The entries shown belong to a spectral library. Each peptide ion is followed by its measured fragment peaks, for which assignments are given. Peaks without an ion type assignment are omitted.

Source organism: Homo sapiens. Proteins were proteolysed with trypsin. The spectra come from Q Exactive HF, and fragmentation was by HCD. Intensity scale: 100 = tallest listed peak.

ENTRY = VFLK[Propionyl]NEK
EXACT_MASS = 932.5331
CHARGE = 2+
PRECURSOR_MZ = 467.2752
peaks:
72.082 : 100 imm V
219.150 : 75 a2
120.081 : 73 imm F
687.405 : 73 y5
574.322 : 34 y4
834.474 : 29 y6
390.200 : 23 y3
247.145 : 22 b2
86.097 : 20 imm L/I
84.082 : 20 imm K-17
298.214 : 11 internal LK[Propionyl]
129.103 : 11 y1-18
233.166 : 9 internal FL-28
147.113 : 8 y1
417.740 : 7 y6(2+)
445.283 : 6 internal FLK[Propionyl]
373.173 : 6 y3-17
299.172 : 5 internal K[Propionyl]N
344.206 : 5 y5(2+)
412.257 : 4 internal LK[Propionyl]N
428.217 : 4 internal K[Propionyl]NE
541.299 : 4 internal LK[Propionyl]NE
130.087 : 4 y1-17
557.296 : 3 y4-17
244.094 : 3 internal NE
276.155 : 2 y2
258.145 : 2 y2-18
261.159 : 2 internal FL
670.381 : 2 y5-17
P(correct): 90%

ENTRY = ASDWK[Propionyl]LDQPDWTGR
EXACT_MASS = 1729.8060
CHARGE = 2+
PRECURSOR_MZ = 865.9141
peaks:
1087.517 : 100 y9
731.348 : 87 y6
974.437 : 78 y8
859.406 : 54 y7
519.270 : 43 y4
1271.642 : 43 y10
159.092 : 41 imm W
175.119 : 34 y1
842.379 : 25 y7-17
644.299 : 19 b5
333.189 : 18 y3
432.185 : 15 a4
232.140 : 13 y2
486.232 : 13 internal DWK[Propionyl]
841.401 : 11 y7-18
460.180 : 10 b4
857.402 : 9 parent-17(2+)
757.398 : 9 b6
274.101 : 7 b3
626.295 : 6 b5-18
413.240 : 6 internal K[Propionyl]LD
634.292 : 6 y5
1254.607 : 6 y10-17
957.401 : 6 y8-17
P(correct): 90%